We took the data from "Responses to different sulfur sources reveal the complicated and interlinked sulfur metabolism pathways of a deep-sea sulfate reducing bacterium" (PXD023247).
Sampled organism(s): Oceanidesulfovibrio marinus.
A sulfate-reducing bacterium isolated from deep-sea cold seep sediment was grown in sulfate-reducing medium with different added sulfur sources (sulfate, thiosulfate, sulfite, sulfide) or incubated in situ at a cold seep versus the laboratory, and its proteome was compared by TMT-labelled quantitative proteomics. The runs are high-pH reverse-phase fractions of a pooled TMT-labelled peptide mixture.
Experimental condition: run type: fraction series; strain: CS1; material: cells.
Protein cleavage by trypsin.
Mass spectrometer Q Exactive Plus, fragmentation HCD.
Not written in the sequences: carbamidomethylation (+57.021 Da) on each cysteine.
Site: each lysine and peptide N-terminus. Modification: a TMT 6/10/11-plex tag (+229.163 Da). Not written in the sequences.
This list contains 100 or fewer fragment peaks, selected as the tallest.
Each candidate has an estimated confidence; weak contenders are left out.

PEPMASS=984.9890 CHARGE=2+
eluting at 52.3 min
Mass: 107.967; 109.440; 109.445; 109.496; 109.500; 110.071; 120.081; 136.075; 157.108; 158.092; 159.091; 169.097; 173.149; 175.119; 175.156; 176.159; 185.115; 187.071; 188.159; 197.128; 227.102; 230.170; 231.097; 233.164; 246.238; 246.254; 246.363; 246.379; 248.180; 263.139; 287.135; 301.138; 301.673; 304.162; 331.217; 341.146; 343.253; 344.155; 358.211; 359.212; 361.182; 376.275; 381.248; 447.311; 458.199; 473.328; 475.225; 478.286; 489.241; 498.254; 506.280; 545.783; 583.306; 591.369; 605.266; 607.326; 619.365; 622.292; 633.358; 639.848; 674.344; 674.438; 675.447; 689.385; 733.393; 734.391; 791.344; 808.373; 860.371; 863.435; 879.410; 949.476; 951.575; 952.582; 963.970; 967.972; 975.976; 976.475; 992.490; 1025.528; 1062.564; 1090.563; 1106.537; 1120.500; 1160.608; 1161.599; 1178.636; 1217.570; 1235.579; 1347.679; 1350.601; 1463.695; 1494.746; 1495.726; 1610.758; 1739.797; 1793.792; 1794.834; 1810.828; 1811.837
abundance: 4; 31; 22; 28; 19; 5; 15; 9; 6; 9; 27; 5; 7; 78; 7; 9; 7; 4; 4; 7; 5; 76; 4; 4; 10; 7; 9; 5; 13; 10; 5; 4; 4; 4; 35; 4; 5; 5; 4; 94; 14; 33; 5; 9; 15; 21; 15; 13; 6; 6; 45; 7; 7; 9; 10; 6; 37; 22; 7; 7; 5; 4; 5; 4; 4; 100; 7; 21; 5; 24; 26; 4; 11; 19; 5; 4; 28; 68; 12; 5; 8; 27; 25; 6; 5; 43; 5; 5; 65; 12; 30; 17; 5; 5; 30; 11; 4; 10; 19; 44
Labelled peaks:
y(1)	175.119
y(2)	304.162
y(3)	361.182
y(4)	475.225
y(5)	622.292
y(6)	808.373
y(7)	879.410
y(8)	992.490
y(9)	1106.537
y(10)	1235.579
y(11)	1350.601
y(12)	1463.695
y(13)	1610.758
b(1)	359.212
b(2)	506.280
b(3)	619.365
b(4)	734.391
b(5)	863.435
b(7)	1090.563
b(8)	1161.599
b(9)	1347.679
b(10)	1494.746
y(1)-H2O	157.108
y(1)-NH3	158.092
y(2)-NH3	287.135
y(3)-NH3	344.155
y(4)-NH3	458.199
y(5)-NH3	605.266
y(6)-NH3	791.344
y(10)-H2O	1217.570
a(1)	331.217
a(2)	478.286
a(3)	591.369
a(7)	1062.564
parent-H2O²⁺	975.976
parent-NH3²⁺	976.475
int. GE	187.071
immonium F	120.081
immonium W	159.091
tag ion	230.170
Best candidate: EFLDENLAWFNGER
Est. probability: 99%
Formula: C87[13C]4H130N21[15N]O27
Theoretical neutral mass: 1967.9580 Da
Error: +2.7 ppm
Intensity explained: 67%
Bonds covered: 13 of 13
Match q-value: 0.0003
Source protein: Malto-oligosyltrehalose synthase (treY, A0ABX6NFD4)
Position in protein: 245-258
Protein's organism: Oceanidesulfovibrio marinus
Neutral mass: 1967.963 Da
Order not fixed by the main ion series: none